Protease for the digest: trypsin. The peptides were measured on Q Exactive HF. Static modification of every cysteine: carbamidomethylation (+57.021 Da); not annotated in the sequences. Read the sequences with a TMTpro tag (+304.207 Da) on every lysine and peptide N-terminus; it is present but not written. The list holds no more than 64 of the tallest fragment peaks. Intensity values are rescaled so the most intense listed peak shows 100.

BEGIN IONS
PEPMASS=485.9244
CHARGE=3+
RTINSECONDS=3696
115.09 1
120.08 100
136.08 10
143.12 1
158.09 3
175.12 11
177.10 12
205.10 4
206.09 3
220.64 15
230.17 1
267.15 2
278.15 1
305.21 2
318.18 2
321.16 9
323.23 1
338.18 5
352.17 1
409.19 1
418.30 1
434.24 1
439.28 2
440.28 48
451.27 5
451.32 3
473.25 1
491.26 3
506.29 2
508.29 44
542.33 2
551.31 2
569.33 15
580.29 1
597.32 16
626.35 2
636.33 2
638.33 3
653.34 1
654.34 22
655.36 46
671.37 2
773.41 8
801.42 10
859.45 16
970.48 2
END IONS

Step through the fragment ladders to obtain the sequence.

The precursor at m/z 485.9244 with charge 3+ has a neutral mass of 1454.751 Da.

Here is the y series, read from the C-terminus and starting from water plus a proton (19.018):
y1 175.12: +156.10 = R
y2 338.18: +163.06 = Y
y3 451.27: +113.09 = L/I
y4 508.29: +57.02 = G
y5 655.36: +147.07 = F
y7 859.45: +204.09 = maybe F + G; order not shown
Remainder from the last y ion to MH+: 596.31 = maybe E + Y, after taking off the terminal +304.21; order not shown

The b ions, taken from the N-terminus, build up from a proton (1.007):
b2 597.32: +596.31 = maybe E + Y, after taking off the terminal +304.21; order not shown
b3 654.34: +57.02 = G
b4 801.42: +147.08 = F

Combined: (596.31 Da)GFFGLYR. These steps give only the mass of each gap. Mass does not tell L from I, so L stands for either.

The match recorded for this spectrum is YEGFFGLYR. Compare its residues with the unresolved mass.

596.31: (tmtpro)-YE, 596.313 by calculation
The peptide's calculated mass is 1454.752 Da.

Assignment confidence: 0.99
Peaks accounted for: 120.08 is immonium F, 136.08 is immonium Y, 158.09 is y1-NH3+, 175.12 is y1+, 177.10 is internal-GF-CO, 205.10 is internal-GF, 305.21 is cleaved tag, 318.18 is internal-FGL, 321.16 is y2-NH3+, 338.18 is y2+, 352.17 is internal-GFF, 409.19 is internal-GFFG, 434.24 is y3-NH3+, 440.28 is a1+, 451.27 is y3+, 491.26 is y4-NH3+, 508.29 is y4+, 569.33 is a2+, 597.32 is b2+, 626.35 is a3+, 636.33 is b3-H2O+, 638.33 is y5-NH3+, 654.34 is b3+, 655.36 is y5+, 773.41 is a4+, 801.42 is b4+, 859.45 is y7+, 970.48 is y8-H2O+